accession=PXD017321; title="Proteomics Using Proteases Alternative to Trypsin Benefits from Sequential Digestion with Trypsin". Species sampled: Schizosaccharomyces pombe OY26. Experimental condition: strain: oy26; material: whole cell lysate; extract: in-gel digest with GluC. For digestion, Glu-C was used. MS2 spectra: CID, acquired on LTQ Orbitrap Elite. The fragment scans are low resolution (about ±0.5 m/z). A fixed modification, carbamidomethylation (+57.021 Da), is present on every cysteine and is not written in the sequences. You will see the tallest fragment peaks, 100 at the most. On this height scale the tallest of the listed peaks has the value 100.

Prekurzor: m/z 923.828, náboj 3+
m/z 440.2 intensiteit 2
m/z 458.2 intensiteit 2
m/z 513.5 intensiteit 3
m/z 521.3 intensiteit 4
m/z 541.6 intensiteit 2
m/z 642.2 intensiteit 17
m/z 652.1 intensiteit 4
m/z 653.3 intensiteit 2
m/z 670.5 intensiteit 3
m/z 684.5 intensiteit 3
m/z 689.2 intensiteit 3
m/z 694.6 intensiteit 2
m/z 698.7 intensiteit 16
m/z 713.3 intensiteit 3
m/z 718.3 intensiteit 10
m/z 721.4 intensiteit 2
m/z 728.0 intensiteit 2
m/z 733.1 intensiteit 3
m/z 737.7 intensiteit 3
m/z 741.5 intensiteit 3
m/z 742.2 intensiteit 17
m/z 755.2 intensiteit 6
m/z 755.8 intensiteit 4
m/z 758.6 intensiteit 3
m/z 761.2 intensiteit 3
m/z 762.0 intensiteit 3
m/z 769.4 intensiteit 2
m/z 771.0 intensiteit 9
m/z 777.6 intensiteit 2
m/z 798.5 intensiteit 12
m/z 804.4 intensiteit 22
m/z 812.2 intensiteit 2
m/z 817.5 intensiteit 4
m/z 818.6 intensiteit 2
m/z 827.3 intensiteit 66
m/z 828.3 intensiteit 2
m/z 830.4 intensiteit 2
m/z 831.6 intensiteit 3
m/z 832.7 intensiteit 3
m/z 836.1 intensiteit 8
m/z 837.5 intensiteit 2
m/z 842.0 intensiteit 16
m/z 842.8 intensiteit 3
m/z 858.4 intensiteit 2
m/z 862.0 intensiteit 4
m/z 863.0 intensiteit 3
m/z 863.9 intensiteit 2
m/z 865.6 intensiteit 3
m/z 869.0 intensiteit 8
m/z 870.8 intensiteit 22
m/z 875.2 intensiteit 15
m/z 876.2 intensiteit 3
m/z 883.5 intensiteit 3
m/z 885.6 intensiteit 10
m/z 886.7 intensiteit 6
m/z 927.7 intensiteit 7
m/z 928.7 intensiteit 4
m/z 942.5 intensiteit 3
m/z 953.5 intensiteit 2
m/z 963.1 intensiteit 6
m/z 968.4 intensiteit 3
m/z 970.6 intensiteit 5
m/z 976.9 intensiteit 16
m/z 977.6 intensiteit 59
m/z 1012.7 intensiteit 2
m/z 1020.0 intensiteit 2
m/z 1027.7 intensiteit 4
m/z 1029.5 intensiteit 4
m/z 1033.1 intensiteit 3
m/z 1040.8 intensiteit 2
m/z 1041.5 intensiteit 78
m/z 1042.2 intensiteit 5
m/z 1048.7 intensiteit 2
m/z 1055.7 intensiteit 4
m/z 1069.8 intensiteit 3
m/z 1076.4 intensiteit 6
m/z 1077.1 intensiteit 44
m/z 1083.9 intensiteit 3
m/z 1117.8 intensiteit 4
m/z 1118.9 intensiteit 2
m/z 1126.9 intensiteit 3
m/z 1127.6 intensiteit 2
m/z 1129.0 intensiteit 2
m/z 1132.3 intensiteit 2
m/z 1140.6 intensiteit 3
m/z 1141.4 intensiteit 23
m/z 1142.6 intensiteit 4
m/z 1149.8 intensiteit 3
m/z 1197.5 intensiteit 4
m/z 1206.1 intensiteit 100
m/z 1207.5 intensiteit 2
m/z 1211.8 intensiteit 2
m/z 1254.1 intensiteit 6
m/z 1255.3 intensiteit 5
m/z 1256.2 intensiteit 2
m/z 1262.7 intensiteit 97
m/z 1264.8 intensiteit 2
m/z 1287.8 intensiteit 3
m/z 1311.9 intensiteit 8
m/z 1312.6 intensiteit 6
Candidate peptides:
#1 SGRVLSIGDGIARISGLSNVQAEELVE - high
Elemental formula: C117H201N35O42; Monoisotopic mass: 2768.4668 Da; Matched intensity: 54%; Backbone bonds with an ion: 16 of 26; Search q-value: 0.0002; Protein: ATP synthase subunit alpha, mitochondrial (atp1, P24487); Precursor neutral mass: 2768.462 Da; Residues the ladder does not order: S1-I7, G8-D9, A12-R13, G16-L17, N19-V20
Annotated peaks: 1206.1: b24 2+ | 1041.5: b21 2+ | 827.3: b17 2+ | 1077.1: b22 2+ | 1141.4: b23 2+ | 870.8: b18 2+ | 804.4: b24 3+ | 642.2: b13 2+ | 742.2: b15 2+ | 698.7: b14 2+ | 976.9: b20 2+ | 842.0: b25 3+ | 875.2: b26 3+ | 885.6: b9 | 718.3: b22 3+ | 886.7: b9 M+1 | 817.5: y7 | 1055.7: b11 | 713.3: b7 | 942.5: b10 | 818.6: y7 M+1